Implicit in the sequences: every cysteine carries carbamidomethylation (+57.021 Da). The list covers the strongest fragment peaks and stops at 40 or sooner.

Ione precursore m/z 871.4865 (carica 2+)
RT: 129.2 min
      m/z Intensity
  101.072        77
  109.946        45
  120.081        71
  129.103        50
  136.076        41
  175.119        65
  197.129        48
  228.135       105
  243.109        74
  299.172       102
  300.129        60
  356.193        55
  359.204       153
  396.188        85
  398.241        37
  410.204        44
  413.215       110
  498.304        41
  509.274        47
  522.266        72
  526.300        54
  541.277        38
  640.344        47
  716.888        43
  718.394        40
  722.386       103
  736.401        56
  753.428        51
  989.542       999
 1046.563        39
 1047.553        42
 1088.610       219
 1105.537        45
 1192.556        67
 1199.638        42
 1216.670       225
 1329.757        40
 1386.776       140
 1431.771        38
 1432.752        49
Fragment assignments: 175.119 [y1+] | 359.204 [y3+] | 522.266 [y4+] | 722.386 [y6+] | 989.542 [y9+] | 1088.610 [y10+] | 1216.670 [y11+] | 1329.757 [y12+] | 1386.776 [y13+] | 228.135 [b2+] | 356.193 [b3+] | 413.215 [b4+] | 526.300 [b5+] | 753.428 [b7+] | 1199.638 [y11-NH3+] | 396.188 [b4-NH3+] | 509.274 [b5-NH3+] | 736.401 [b7-NH3+] | 498.304 [a5+] | 197.129 [int(VP)] | 243.109 [int(NQ)] | 299.172 [int(QGL)] | 300.129 [int(NQG)] | 398.241 [int(GLQV)] | 101.072 [Imm-Q] | 136.076 [Imm-Y]
Hits:
1) INQGLQVPAVSLYPSR [99%]
PTMs: none
Matched intensity: 83%
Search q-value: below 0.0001
Neutral mass: 1740.958 Da

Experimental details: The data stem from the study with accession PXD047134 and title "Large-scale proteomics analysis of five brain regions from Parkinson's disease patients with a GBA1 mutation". The sample was obtained from Homo sapiens. Recorded for this sample: material: brain tissue; clinical group: idiopathic Parkinson's disease. Digestion protease: trypsin. MS instrument: Q Exactive HF | fragmentation: HCD.